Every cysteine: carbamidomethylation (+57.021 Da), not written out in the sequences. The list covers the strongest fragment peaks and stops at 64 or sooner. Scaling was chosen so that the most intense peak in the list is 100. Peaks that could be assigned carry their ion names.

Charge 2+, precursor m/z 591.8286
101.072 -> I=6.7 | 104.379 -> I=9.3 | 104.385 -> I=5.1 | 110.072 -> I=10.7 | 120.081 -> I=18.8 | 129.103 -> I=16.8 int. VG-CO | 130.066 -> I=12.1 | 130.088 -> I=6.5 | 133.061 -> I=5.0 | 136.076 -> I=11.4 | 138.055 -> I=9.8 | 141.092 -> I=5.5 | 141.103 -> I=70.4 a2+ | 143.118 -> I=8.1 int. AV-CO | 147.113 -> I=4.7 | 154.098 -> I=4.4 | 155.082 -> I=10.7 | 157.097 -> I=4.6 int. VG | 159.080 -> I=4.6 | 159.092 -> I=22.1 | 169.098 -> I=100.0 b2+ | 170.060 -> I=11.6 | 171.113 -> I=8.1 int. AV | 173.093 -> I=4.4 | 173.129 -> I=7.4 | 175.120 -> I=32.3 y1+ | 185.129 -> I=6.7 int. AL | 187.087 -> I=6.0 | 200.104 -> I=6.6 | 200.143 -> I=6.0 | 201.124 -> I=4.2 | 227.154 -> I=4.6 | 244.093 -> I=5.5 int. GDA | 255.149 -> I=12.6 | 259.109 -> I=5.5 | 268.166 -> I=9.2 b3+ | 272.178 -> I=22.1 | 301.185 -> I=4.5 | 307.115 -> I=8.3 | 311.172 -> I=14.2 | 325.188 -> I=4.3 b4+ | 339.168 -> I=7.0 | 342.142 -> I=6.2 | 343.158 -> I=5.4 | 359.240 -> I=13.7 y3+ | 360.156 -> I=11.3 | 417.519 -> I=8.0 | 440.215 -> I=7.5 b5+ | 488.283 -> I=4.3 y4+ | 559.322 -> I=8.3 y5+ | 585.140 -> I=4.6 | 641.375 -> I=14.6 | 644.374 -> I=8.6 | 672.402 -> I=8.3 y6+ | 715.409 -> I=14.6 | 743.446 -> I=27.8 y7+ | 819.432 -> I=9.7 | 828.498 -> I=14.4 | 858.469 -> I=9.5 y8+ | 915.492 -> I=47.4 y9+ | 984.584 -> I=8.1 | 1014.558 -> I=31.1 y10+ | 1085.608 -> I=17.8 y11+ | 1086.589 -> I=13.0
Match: PAVGDALAELAR (confidence 0.99)
Modified residues: none | Chemical formula: C51H87N15O17 | Mass error: +1.9 ppm | Matched intensity: 53% | Backbone bonds with an ion: 10 of 11 | Protein's organism: Bordetella bronchiseptica

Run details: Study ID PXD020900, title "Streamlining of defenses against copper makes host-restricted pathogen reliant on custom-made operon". The sample is from Bordetella bronchiseptica. The sample: material: cells; medium: Stainer-Scholte medium. The protein sample was treated with trypsin for digestion. Spectrometer: Q Exactive.